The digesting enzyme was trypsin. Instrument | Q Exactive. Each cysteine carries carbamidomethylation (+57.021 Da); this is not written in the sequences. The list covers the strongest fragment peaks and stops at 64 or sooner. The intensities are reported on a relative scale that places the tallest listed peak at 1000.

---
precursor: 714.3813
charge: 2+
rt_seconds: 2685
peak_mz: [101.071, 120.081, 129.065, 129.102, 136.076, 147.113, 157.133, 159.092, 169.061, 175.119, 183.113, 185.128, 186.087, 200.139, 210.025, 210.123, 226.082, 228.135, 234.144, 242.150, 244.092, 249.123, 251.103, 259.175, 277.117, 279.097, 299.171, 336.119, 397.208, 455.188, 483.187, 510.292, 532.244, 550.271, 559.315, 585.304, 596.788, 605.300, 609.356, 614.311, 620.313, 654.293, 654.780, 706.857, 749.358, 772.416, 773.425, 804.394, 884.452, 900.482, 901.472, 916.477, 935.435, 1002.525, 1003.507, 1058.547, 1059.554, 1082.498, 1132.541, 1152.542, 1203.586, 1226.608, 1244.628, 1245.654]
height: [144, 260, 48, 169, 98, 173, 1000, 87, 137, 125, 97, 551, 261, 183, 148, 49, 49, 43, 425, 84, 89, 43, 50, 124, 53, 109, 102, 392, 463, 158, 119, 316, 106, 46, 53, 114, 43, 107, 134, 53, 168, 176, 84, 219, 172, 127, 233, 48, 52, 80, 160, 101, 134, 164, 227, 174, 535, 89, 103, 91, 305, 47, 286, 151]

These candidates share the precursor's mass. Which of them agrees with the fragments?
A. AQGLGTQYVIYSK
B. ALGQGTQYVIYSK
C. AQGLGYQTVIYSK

Candidate B. Count of matched b and y ions: 8 for A, 10 for B and 6 for C.

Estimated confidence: secure, 99%
What each peak is: 147.113 -> y1 +K; 234.144 -> y2 +S; 397.208 -> y3 +Y; 510.292 -> y4 +I; 609.356 -> y5 +V; 772.416 -> y6 +Y; 900.482 -> y7 +Q; 1058.547 -> y9 +GT; 185.128 -> b2 +AL; 242.150 -> b3 +G; 129.102 -> y1-H2O; 1226.608 -> y11-NH3; 157.133 -> a2; 299.171 -> internal-LGQ; 101.071 -> immonium Q; 136.076 -> immonium Y